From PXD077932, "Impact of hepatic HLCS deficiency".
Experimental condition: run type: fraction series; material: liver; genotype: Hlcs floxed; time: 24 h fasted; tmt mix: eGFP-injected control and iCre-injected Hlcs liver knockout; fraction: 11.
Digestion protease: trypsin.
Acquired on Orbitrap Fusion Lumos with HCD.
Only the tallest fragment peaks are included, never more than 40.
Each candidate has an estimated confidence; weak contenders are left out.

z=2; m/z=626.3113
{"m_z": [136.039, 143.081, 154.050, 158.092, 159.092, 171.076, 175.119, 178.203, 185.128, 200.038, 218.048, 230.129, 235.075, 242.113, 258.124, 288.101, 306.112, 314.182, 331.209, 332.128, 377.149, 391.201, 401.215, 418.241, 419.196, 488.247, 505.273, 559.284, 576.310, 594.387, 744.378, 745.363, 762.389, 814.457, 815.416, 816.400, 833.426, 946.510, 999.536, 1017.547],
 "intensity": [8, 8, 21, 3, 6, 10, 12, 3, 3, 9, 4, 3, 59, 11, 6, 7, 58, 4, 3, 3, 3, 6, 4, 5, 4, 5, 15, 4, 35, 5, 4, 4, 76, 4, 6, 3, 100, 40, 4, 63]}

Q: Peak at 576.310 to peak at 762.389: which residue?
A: For a gap of 186.079, the match is tryptophan (W), with residue mass 186.079.

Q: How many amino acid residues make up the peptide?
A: A total of 12 residues.

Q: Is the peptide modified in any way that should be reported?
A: Yes, list oxidation on M2.

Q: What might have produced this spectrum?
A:
#1 SM(ox)ALAWASSGVR - confident, 99%

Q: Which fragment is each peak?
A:
175.119: y1
331.209: y3
418.241: y4
505.273: y5
576.310: y6
762.389: y7
833.426: y8
946.510: y9
1017.547: y10
235.075: b2
306.112: b3
419.196: b4
158.092: y1-NH3
314.182: y3-NH3
401.215: y4-NH3
488.247: y5-NH3
559.284: y6-NH3
744.378: y7-H2O
745.363: y7-NH3
815.416: y8-H2O
816.400: y8-NH3
999.536: y10-H2O
171.076: b2-CH4SO
242.113: b3-CH4SO
288.101: b3-H2O
391.201: a4
185.128: internal AL
230.129: internal AW-CO
258.124: internal AW
159.092: W immonium

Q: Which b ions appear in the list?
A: b2, b3 and b4.

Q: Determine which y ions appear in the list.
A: y1, y3, y4, y5, y6, y7, y8, y9 and y10.

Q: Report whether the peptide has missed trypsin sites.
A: Zero missed sites.

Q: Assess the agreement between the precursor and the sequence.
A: We calculate m/z 626.3112, so the error is +0.2 ppm.